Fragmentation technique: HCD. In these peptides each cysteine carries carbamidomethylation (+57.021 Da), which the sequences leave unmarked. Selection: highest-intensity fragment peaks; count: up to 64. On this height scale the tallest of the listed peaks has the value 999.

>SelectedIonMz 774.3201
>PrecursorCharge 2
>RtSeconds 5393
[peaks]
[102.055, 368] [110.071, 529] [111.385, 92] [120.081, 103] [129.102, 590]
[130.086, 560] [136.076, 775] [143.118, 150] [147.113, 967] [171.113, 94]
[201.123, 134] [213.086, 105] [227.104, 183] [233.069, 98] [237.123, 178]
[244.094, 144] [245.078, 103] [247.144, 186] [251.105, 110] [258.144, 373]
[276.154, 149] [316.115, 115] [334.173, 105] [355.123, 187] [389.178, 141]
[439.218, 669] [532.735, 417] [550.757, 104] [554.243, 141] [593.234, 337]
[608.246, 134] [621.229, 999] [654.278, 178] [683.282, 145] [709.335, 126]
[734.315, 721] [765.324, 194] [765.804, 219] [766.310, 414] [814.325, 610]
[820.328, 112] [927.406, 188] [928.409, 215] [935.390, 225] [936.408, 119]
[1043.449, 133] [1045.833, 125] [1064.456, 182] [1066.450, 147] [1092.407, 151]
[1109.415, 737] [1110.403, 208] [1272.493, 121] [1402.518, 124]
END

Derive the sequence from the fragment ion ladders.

The neutral mass of the precursor (m/z 774.3201, 2+) is 1546.626 Da.

y ladder, read from the C-terminal end, beginning with water plus a proton (19.018):
y1 147.113: +128.095 = K
y2 276.154: +129.041 = E
y3 439.218: +163.064 = Y
y4 554.243: +115.025 = D
y5 683.282: +129.039 = E
y6 814.325: +131.043 = M
y7 927.406: +113.081 = L/I
y8 1064.456: +137.050 = H
MH+ minus the last y ion: 483.18 = a gap of unknown composition

b ions: N-terminus first, starting mass one proton (1.007):
b 355.123: +354.116 = a gap of unknown composition
b 621.229: +266.106 = maybe E + H; order not shown
b 734.315: +113.086 = L/I
b 1109.415: +375.100 = a gap of unknown composition
b 1272.493: +163.078 = Y
Remaining mass between the last b ion and MH+ - H2O: 257.13 = maybe A + W, or E + K, or R + T; order not shown

From b 355.123, y 1064.456 and the neutral mass: 129.06 = E

Sequence with mass gaps: [354.116]EHLMEDYEK. Each L may be isoleucine.

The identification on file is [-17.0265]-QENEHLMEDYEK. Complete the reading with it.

354.116 = [-17.0265]-QEN (calculated 354.118)
Calculated mass 1546.625 Da; observed 1546.626 Da.

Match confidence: 99%
Labelled peaks:
147.11 → y1
276.15 → y2
439.22 → y3
554.24 → y4
683.28 → y5
814.33 → y6
927.41 → y7
1064.46 → y8
532.74 → y8 2+
654.28 → y10 2+
355.12 → b3
621.23 → b5
734.32 → b6
1109.42 → b9
1272.49 → b10
129.10 → y1-H2O
130.09 → y1-NH3
258.14 → y2-H2O
1092.41 → b9-NH3
213.09 → a2
765.32 → prec-H2O 2+
765.80 → prec-NH3 2+
245.08 → int. ED
102.06 → E immonium
110.07 → H immonium
136.08 → Y immonium
928.41 → y7 isotope